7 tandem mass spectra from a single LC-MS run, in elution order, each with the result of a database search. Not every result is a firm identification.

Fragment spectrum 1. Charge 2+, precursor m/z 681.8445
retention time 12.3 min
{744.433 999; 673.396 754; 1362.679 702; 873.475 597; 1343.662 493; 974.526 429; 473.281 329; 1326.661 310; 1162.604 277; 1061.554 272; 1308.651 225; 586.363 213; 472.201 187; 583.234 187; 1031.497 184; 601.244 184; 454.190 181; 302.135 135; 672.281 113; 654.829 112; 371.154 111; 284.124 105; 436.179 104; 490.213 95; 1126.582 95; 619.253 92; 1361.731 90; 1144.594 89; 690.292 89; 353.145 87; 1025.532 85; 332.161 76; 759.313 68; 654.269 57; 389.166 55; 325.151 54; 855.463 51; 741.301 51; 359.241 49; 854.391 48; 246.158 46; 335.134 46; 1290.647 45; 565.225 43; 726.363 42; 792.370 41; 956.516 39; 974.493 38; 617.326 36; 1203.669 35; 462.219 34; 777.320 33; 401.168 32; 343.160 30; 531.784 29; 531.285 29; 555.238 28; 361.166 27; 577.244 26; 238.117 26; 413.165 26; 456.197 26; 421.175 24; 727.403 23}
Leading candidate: EATSTEASINIAR
ID confidence: confident
Modifications: none; Bonds covered: 11 of 12; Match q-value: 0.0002
Matched peaks:
  246.16 y2
  359.24 y3
  473.28 y4
  586.36 y5
  673.40 y6
  744.43 y7
  873.48 y8
  974.53 y9
  1061.55 y10
  531.29 y10^2+
  1162.60 y11
  617.33 y12^2+
  302.14 b3
  389.17 b4
  490.21 b5
  619.25 b6
  690.29 b7
  777.32 b8
  727.40 y7-NH3
  855.46 y8-H2O
  956.52 y9-H2O
  1144.59 y11-H2O
  284.12 b3-H2O
  371.15 b4-H2O
  472.20 b5-H2O
  601.24 b6-H2O
  672.28 b7-H2O
  759.31 b8-H2O
  462.22 a5
  1362.68 p
  531.78 y10^2+ 13C

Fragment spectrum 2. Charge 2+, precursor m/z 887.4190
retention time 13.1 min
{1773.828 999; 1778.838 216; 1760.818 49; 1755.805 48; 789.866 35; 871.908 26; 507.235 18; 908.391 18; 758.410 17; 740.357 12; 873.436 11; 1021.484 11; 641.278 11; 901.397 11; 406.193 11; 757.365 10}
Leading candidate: NQFC(cam)HTLN(deam)GSGTALPR
ID confidence: possible
Matched peaks:
  758.41 y8
  873.44 y9
  901.40 b7
  757.37 y14-H2O^2+
  1773.83 p

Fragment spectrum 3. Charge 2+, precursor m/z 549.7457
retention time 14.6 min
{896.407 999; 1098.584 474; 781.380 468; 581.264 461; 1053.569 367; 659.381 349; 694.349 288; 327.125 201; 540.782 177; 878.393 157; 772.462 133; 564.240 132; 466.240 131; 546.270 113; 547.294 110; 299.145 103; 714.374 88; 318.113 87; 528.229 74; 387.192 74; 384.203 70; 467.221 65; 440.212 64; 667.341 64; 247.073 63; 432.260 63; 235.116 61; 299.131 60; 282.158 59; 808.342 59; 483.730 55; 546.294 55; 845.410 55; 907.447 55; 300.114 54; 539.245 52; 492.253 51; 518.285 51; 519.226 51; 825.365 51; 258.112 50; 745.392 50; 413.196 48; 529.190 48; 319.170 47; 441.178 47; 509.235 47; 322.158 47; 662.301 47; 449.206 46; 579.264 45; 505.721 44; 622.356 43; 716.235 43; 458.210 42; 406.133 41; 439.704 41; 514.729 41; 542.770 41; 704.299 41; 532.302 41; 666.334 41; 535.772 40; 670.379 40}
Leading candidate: AMDSLDQYR
ID confidence: confident
Modifications: none; Bonds covered: 5 of 8; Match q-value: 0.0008
Matched peaks:
  466.24 y3
  581.26 y4
  694.35 y5
  781.38 y6
  896.41 y7
  318.11 b3
  564.24 y4-NH3
  878.39 y7-H2O
  439.70 y7-H2O^2+

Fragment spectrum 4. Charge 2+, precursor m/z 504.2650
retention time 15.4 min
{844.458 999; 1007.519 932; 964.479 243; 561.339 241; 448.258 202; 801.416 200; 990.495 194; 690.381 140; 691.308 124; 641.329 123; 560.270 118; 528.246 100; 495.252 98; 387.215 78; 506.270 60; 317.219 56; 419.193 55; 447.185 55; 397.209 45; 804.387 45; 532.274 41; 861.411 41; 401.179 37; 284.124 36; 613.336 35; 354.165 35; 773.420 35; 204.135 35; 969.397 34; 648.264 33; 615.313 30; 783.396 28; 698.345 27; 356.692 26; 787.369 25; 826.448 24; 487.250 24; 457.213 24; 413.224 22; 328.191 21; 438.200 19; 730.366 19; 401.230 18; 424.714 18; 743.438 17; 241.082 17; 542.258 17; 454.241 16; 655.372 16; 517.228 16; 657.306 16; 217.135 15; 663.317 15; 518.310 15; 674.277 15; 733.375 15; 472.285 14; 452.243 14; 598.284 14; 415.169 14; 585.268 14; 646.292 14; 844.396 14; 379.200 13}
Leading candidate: YAT(-h2o)EIMLGK
ID confidence: probable
Modifications: dehydration on T3; Bonds covered: 8 of 8; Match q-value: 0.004
Matched peaks:
  204.14 y2
  317.22 y3
  448.26 y4
  561.34 y5
  690.38 y6
  773.42 y7
  387.22 y7^2+
  844.46 y8
  447.19 b4
  560.27 b5
  691.31 b6
  804.39 b7
  861.41 b8
  826.45 y8-H2O
  542.26 b5-H2O
  419.19 a4
  532.27 a5
  663.32 a6
  495.25 p-H2O^2+
  1007.52 p
  284.12 internal AT(-h2o)E
  397.21 internal AT(-h2o)EI
  457.21 internal T(-h2o)EIM

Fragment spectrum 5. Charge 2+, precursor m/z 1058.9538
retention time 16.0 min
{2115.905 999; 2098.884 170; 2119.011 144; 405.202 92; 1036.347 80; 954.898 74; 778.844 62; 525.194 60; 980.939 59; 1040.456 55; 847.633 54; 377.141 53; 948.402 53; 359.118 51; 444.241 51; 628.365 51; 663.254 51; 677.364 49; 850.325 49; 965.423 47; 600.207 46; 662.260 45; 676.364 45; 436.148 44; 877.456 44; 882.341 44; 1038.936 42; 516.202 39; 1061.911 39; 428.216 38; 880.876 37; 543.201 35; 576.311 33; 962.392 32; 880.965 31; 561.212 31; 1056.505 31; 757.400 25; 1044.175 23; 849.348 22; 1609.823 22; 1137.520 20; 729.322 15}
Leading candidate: ADGDTTTWNYDEATGLETR with an M+1 precursor
ID confidence: probable
Modifications: none; Bonds covered: 5 of 18; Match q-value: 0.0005
Matched peaks:
  676.36 y6
  965.42 y17^2+
  359.12 b4
  561.21 b6
  662.26 b7
  543.20 b6-H2O
  2115.91 p
  677.36 y6 13C

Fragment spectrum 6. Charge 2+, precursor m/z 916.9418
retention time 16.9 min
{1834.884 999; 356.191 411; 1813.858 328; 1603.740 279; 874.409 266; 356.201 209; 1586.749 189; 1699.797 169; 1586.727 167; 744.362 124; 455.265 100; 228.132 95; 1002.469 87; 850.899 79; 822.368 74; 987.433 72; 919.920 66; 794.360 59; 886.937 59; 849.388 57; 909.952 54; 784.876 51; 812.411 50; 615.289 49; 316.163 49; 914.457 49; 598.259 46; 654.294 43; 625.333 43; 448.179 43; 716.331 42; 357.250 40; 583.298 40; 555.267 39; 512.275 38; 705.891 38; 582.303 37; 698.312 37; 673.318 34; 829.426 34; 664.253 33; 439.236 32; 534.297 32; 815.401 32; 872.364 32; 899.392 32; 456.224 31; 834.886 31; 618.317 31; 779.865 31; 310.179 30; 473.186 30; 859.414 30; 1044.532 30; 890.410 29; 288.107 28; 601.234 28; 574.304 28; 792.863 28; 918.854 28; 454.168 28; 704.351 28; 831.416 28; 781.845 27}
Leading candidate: NLQVC(cam)TIQEYHAQNL with an M+2 precursor
ID confidence: confident
Modifications: carbamidomethylation on C5; Bonds covered: 9 of 14; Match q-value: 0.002
Matched peaks:
  582.30 y5
  874.41 y7
  1002.47 y8
  1603.74 y13
  228.13 b2
  356.19 b3
  455.27 b4
  615.29 b5
  716.33 b6
  829.43 b7
  1699.80 b14
  1586.73 y13-NH3
  598.26 b5-NH3
  812.41 b7-NH3
  784.88 b13-NH3^2+

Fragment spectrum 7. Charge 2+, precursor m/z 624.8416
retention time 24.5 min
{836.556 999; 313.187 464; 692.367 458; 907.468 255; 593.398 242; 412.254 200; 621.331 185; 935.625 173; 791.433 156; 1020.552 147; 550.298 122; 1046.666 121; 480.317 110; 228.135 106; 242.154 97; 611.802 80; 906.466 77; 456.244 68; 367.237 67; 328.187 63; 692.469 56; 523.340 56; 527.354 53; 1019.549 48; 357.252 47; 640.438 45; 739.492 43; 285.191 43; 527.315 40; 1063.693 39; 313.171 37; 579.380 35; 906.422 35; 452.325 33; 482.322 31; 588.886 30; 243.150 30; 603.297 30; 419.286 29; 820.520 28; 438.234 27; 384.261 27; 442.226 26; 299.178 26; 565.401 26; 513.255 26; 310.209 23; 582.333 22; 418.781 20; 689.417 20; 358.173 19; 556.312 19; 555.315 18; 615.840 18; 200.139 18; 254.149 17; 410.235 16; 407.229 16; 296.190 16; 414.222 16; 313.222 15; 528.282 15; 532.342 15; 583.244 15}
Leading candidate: AGVLDVAAFLDR with an M+2 precursor
ID confidence: confident
Modifications: none; Bonds covered: 6 of 11; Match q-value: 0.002
Matched peaks:
  550.30 y4
  621.33 y5
  692.37 y6
  791.43 y7
  906.47 y8
  1019.55 y9
  228.14 b3
  456.24 b5
  555.32 b6
  438.23 b5-H2O
  200.14 a3
  527.32 a6
  328.19 internal VLD
  907.47 y8 13C
  1020.55 y9 13C

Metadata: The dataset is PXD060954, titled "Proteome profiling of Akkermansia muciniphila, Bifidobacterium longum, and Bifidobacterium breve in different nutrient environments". Organism of origin: Akkermansia muciniphila ATCC BAA-835. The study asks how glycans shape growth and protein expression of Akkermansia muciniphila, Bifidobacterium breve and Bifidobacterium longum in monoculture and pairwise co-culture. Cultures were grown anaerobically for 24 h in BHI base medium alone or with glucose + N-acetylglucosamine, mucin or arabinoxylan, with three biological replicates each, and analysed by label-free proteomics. Cell pellets lysed in 8 M urea, reduced, FASP alkylation and trypsin digestion, C18 ZipTip desalting; nanoElute C18 (25 cm Aurora) separation on a timsTOF Pro in positive DDA-PASEF mode; spectral counting (NSAF) quantification. Sample conditions: strain: ATCC BAA-835; treatment: monoculture; medium: BHI base medium; material: cell pellet; time: 24 h. Digest: trypsin. Instrument: timsTOF Pro.